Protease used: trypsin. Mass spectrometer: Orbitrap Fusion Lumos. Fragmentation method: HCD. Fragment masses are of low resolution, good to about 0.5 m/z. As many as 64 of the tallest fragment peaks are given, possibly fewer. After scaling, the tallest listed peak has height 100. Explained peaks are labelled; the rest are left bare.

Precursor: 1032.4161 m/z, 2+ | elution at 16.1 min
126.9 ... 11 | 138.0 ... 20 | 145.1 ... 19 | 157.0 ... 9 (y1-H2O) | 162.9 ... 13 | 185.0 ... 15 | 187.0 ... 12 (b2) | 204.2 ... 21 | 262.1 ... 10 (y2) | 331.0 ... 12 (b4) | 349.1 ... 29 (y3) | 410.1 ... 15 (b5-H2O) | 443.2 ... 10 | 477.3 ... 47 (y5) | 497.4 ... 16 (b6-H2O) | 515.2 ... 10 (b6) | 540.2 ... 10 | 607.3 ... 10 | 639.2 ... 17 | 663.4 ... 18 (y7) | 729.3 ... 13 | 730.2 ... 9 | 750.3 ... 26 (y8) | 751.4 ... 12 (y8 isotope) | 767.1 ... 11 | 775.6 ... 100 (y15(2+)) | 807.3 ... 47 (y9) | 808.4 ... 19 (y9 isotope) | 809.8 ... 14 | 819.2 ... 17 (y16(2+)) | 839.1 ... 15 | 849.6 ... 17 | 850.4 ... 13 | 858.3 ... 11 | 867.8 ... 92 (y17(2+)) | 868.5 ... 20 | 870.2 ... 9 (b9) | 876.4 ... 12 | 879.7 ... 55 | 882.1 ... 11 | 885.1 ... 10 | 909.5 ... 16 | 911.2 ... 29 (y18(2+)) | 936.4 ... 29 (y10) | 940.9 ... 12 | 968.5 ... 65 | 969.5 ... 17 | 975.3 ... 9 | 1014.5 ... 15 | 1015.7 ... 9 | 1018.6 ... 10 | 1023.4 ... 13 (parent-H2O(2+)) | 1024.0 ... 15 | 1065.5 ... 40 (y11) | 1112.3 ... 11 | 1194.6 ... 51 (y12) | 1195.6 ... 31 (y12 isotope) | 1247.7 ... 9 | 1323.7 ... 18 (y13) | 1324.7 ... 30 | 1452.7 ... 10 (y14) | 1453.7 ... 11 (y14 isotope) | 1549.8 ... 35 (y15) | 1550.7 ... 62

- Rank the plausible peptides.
  GEGSPSPEEEEEGSGEGASSR
Confidence: very high

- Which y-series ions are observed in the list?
  y2, y3, y5, y7, y8, y9, y10, y11, y12, y13, y14, y15, y16, y17 and y18.

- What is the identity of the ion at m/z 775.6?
  That peak, m/z 775.6, is y15(2+): the last 15 residues (PEEEEEGSGEGASSR), charge 2+.